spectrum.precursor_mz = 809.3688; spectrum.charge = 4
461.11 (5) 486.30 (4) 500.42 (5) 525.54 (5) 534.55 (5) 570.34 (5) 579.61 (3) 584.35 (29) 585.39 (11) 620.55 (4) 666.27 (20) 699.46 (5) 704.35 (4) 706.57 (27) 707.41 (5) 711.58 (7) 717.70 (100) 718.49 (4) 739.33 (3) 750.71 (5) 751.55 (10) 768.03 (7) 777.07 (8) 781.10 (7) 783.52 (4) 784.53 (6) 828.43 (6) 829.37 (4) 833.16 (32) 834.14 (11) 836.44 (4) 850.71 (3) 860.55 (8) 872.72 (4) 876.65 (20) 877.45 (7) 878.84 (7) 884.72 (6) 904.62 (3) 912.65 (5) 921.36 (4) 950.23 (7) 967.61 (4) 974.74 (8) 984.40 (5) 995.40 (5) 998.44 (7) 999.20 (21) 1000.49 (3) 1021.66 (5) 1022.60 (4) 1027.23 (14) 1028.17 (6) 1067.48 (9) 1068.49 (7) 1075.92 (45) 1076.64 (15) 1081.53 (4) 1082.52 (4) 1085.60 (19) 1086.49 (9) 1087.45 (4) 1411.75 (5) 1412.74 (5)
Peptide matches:
1. DHM[Oxidation]KEPTETPGPFSPGVPWEYHDPTPNR [almost certain]
Formula: C144H204N38O46S; Precursor mass error: -1.6 ppm; Observed mass: 3233.446 Da
Explained peaks: 584.35: y5 | 585.39: y5 isotope | 666.27: y17^3+ | 699.46: y6 | 706.57: y11^2+ | 717.70: y19^3+ | 777.07: b14-H2O^2+ | 833.16: y14^2+ | 836.44: y7 | 876.65: y15^2+ | 912.65: b17^2+ | 984.40: b8 | 1027.23: y18^2+ | 1067.48: b9-H2O | 1075.92: y19^2+ | 1085.60: b9 | 1086.49: b9 isotope | 1411.75: y11 | 1412.74: y11 isotope

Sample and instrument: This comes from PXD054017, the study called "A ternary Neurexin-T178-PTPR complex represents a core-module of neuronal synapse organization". The study's record names Mus musculus and Rattus norvegicus. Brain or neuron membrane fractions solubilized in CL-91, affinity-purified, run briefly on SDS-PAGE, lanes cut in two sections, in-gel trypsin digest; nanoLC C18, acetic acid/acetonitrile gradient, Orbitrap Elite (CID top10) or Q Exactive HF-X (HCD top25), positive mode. The sample: material: brain membrane fraction; treatment: affinity purification with anti-NRX1A; method: Orbitrap Elite, CID top10. Digest: trypsin. Fragmentation: CID. Fragment tolerance: 0.5 m/z.